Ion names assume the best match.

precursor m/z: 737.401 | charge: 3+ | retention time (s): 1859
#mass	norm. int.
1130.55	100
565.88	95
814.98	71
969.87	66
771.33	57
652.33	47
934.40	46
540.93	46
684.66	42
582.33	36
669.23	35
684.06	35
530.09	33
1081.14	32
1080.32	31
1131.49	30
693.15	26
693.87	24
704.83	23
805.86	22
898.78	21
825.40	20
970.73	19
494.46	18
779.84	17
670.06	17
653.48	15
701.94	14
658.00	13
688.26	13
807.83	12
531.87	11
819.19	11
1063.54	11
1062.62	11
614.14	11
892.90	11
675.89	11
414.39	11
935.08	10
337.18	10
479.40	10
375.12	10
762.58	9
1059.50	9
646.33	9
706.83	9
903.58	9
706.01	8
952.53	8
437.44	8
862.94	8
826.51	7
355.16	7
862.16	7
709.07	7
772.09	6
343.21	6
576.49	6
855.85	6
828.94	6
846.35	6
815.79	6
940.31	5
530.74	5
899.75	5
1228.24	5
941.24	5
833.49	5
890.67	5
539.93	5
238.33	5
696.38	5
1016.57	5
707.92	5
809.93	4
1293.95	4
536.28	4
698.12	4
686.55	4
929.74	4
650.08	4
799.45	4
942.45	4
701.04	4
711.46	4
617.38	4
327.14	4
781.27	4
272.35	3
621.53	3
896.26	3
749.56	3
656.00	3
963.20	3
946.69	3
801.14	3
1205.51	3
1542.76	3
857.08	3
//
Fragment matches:
343.21 → y(3)
582.33 → y(6)
669.23 → y(7)
825.40 → y(9)
540.93 → y(12)^2
576.49 → y(13)^2
779.84 → y(18)^2
652.33 → b(6)
375.12 → b(7)^2
846.35 → b(8)
1059.50 → b(11)
530.09 → b(11)^2
1130.55 → b(12)
565.88 → b(12)^2
614.14 → b(13)^2
658.00 → b(14)^2
693.15 → b(15)^2
771.33 → b(17)^2
814.98 → b(18)^2
898.78 → b(20)^2
934.40 → b(21)^2
969.87 → b(22)^2
1063.54 → y(12)-NH3
531.87 → y(12)-H2O^2
762.58 → b(17)-H2O^2
805.86 → b(18)-H2O^2
653.48 → b(6) isotope
670.06 → y(7) isotope
826.51 → y(9) isotope
1131.49 → b(12) isotope
Call: [+57.0215]-RAPAAQPPAAAAPSAVGSPAAAPR
Match confidence: 0.60
Observed mass: 2209.181 Da

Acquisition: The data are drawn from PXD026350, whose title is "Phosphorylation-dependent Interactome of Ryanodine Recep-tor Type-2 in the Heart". The origin of the sample is Mus musculus. Sample conditions: material: heart ventricle lysate. Enzymatic digestion was performed using trypsin. Instrument used: LTQ Orbitrap Discovery. Fragmentation used: CID. Fragment tolerance: 0.5 m/z.